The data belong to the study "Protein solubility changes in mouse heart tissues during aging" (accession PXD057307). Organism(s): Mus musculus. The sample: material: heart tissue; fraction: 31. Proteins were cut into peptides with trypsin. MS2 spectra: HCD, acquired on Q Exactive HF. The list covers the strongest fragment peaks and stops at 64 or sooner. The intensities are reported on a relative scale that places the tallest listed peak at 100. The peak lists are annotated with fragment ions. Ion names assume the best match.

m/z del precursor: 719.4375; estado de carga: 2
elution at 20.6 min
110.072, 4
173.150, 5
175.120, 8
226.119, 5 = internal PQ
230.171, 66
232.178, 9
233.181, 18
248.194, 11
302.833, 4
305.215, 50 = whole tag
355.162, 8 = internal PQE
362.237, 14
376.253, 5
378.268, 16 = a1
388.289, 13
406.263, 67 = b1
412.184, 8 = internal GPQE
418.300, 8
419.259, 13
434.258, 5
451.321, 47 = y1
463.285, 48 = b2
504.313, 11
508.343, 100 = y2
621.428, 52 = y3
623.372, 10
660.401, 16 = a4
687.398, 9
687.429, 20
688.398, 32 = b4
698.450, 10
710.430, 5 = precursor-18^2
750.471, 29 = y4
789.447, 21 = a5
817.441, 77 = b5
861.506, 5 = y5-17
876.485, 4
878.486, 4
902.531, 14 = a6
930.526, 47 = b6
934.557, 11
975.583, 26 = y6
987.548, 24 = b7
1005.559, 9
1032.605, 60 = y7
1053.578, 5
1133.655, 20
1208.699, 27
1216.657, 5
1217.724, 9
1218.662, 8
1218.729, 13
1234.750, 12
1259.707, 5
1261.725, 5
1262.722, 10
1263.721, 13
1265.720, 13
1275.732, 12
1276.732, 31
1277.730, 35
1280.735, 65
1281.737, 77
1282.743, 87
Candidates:
#1 [TMTpro]-TGPQELGK[TMTpro] [near certain]
PTMs: a TMTpro tag on the N-terminus and a TMTpro tag on K8 | Formula: C51[13C]14H110N12[15N]4O19 | Calculated mass: 1436.8484 Da | Source protein: DNA repair protein XRCC1 (Xrcc1, Q60596) | Stretches of unproven order: P3-Q4